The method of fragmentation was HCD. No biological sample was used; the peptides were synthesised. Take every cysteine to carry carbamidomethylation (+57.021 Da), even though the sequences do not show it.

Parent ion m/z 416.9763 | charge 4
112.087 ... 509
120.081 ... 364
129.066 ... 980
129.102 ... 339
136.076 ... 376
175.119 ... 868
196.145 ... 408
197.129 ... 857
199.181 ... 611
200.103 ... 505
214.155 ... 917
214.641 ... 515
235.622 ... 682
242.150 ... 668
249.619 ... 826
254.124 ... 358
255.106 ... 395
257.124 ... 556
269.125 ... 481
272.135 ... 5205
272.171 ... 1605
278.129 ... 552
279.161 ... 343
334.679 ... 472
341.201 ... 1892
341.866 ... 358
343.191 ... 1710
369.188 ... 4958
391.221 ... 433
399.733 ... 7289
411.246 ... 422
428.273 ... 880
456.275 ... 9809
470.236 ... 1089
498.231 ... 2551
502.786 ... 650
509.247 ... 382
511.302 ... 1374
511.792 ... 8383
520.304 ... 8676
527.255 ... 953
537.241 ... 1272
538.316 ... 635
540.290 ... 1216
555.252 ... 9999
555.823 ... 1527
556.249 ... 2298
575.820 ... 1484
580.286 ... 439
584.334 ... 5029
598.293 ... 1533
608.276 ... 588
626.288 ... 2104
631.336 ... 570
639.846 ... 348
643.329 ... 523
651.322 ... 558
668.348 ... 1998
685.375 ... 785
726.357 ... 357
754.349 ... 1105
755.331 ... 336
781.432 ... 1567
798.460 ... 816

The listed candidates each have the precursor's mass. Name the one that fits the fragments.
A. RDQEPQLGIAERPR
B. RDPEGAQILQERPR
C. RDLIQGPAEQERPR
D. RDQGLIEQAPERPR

(B)
Matched b and y ions by option: 12 for A, 21 for B, 8 for C and 6 for D.

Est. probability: 99%
Explained peaks:
mz,ion
555.252,b5
456.275,y7++
520.304,y8++
511.792,y8-NH3++
399.733,y6++
272.135,b2
584.334,y10++
369.188,b3
498.231,b4
626.288,b6
668.348,y5-NH3
343.191,y5++
272.171,y2
781.432,y6-NH3
598.293,a6
555.823,y9++
575.820,y10-NH3++
511.302,y8-H2O++
537.241,b5-H2O
540.290,y4-NH3
754.349,b7
470.236,a4
129.066,int(GA)
527.255,a5
214.155,int(QI-CO)
428.273,y3
175.119,y1
249.619,b4++
798.460,y6
685.375,y5
242.150,int(QI)
608.276,b6-H2O
257.124,int(GAQ)
278.129,b5++
214.641,y3++
112.087,imm R-NH3
200.103,int(AQ)
269.125,b5-H2O++
334.679,y5-NH3++
391.221,y6-NH3++
411.246,y3-NH3
255.106,b2-NH3
254.124,b2-H2O
726.357,a7
639.846,y11-H2O++
279.161,y4++